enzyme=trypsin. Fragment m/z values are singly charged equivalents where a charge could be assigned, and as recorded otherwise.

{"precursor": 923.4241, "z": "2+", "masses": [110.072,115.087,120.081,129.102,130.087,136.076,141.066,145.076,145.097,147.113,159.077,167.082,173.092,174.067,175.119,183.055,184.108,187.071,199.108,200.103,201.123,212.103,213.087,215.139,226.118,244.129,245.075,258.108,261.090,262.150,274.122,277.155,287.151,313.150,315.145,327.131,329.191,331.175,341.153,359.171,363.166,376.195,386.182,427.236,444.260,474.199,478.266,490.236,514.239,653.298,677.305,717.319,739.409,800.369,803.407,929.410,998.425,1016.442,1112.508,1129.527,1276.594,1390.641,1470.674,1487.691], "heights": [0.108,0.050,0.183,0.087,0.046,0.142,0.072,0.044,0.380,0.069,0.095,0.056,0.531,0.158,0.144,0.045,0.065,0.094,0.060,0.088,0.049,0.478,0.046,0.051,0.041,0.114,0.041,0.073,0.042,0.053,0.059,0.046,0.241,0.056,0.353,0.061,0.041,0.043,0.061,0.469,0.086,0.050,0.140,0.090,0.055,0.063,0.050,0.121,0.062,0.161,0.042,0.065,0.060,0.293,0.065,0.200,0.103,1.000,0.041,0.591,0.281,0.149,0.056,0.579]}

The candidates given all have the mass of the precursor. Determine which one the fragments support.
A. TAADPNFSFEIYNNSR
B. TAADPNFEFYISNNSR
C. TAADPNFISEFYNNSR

Best fit: C

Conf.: very strong, 99%
Annotation:
120.081  imm F
136.076  imm Y
145.097  a2
159.077  internal AD-28
173.092  b2
175.119  y1
184.108  internal PN-28
187.071  internal AD
201.123  internal IS
212.103  internal PN
213.087  internal DP
226.118  b3-18
244.129  b3
258.108  internal AAD
262.150  y2
327.131  internal DPN
359.171  y3-17
376.195  y3
474.199  internal DPNF
490.236  y4
653.298  y5
717.319  b7
800.369  y6
929.410  y7
998.425  y8-18
1016.442  y8
1112.508  y9-17
1129.527  y9
1276.594  y10
1390.641  y11
1487.691  y12